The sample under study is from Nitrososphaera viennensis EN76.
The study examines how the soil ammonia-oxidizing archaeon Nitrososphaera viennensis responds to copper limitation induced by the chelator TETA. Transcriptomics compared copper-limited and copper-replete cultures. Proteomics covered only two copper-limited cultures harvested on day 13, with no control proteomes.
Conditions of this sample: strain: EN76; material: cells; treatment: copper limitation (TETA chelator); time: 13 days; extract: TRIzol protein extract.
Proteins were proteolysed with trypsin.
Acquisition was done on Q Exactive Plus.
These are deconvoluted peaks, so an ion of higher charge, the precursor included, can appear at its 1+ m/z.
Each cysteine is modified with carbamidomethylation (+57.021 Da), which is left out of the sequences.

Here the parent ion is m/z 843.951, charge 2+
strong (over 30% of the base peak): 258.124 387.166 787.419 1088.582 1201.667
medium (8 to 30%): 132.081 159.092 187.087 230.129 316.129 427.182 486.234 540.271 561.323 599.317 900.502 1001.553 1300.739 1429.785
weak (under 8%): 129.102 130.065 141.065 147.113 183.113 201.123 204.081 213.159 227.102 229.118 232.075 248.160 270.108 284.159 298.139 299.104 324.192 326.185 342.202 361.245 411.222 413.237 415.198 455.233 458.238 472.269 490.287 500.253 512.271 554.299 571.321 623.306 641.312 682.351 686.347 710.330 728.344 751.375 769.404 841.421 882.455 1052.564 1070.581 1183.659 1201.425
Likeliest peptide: AWEVLSTLPEAELTK [almost certain, 99%]
Chemical formula: C77H123N17O25
Matched intensity: 87%
Bonds covered: 12 of 14
Source protein: A-type ATP synthase subunit B (atpB, A0A060HSU8)
Identified fragments: 147.113 -> y1, 248.160 -> y2, 361.245 -> y3, 490.287 -> y4, 561.323 -> y5, 787.419 -> y7, 900.502 -> y8, 1001.553 -> y9, 1088.582 -> y10, 1201.667 -> y11, 1300.739 -> y12, 1429.785 -> y13, 258.124 -> b2, 387.166 -> b3, 486.234 -> b4, 599.317 -> b5, 686.347 -> b6, 129.102 -> y1-H2O, 769.404 -> y7-H2O, 1070.581 -> y10-H2O, 1183.659 -> y11-H2O, 230.129 -> a2, 458.238 -> a4, 571.321 -> a5, 183.113 -> LS-H2O internal, 201.123 -> LS internal, 213.159 -> VL internal, 227.102 -> PE internal, 229.118 -> EV internal, 298.139 -> PEA internal, 316.129 -> WE internal, 324.192 -> EVL-H2O internal, 342.202 -> EVL internal, 411.222 -> LPEA internal, 415.198 -> WEV internal, 427.182 -> PEAE internal, 641.312 -> PEAELT internal, 159.092 -> Imm-W